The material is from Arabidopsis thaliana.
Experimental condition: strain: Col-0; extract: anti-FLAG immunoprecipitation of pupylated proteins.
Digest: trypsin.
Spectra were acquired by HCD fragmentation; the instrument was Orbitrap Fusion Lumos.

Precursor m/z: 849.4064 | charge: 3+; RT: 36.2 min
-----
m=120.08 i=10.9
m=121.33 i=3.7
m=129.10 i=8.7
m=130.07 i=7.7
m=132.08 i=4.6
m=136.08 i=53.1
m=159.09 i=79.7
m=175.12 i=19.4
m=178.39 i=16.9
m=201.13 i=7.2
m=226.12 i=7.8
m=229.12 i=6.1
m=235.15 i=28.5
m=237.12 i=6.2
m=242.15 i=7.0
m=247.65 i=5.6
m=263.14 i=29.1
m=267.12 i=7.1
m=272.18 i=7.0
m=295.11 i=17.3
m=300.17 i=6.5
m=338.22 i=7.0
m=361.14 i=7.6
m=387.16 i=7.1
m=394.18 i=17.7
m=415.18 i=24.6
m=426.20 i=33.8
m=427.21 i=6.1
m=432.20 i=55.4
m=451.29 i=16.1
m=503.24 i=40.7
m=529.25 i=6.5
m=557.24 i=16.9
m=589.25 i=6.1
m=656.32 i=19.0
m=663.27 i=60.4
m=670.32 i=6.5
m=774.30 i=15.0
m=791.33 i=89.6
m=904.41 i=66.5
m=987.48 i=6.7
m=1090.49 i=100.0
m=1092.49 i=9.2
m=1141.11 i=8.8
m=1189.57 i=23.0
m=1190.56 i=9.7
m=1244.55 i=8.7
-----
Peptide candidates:
* YVYMVLDTGSDIVWLQC(+57.02)APC(+57.02)R (confidence 0.99)
Chemical formula: C113H172N28O33S3 | Calculated mass: 2545.1804 Da | Bonds covered: 13 of 20 | Order taken from the database: Y1-V2, L6-D11, P19-C20
Fragment assignments:
  136.08 imm. Y
  159.09 imm. W
  175.12 y1
  201.13 LD-CO internal
  229.12 LD internal
  235.15 a2
  242.15 LQ internal
  263.14 b2
  267.12 YM-CO internal
  272.18 WL-CO internal
  295.11 YM internal
  300.17 WL internal
  361.14 DTGS internal
  394.18 VYM internal
  415.18 y3-NH3
  426.20 b3
  432.20 y3
  503.24 y4
  529.25 a4
  557.24 b4
  656.32 b5
  663.27 y5
  774.30 y6-NH3
  791.33 y6
  904.41 y7
  1090.49 y8
  1189.57 y9
  1244.55 b11